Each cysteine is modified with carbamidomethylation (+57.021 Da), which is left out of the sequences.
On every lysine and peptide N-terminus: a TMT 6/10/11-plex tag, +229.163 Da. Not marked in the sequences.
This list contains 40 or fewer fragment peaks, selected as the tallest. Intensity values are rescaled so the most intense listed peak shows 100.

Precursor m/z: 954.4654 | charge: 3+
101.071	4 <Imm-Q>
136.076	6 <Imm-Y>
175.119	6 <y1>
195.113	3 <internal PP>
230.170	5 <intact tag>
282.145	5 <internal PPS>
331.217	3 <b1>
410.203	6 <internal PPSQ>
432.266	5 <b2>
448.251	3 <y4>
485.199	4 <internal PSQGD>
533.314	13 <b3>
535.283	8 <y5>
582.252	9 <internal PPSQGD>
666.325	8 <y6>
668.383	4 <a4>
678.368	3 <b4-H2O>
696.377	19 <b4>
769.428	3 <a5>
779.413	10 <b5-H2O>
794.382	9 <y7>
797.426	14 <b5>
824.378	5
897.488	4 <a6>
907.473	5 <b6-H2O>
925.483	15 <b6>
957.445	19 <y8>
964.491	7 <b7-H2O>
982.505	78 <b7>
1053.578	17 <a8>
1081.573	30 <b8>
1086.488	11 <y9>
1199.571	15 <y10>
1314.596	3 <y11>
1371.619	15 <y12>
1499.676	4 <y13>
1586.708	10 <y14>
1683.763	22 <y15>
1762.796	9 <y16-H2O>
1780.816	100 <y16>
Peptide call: TTTYTQGVPPSQGDLEYQMSTTAR
Match confidence: 0.99
Modifications: only the fixed ones | Molecular formula: C119[13C]4H194N31[15N]O44S | Monoisotopic mass: 2860.3752 Da | Precursor error: -0.3 ppm | Bond coverage: 21 of 23 | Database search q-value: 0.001 | Source protein: Junction plakoglobin (JUP, P14923) | Protein positions: 58-81 | Species: Homo sapiens | Measured neutral mass: 2860.374 Da

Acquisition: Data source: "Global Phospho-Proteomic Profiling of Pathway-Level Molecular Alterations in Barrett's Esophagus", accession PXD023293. Organism: Homo sapiens. Experimental condition: material: esophageal biopsy; multiplexed: Barrett's esophagus, paired adjacent normal and non-Barrett's control biopsies. Protease for the digest: trypsin. The instrument used was Q Exactive HF-X. Note that fragments of known charge are reported as if singly charged.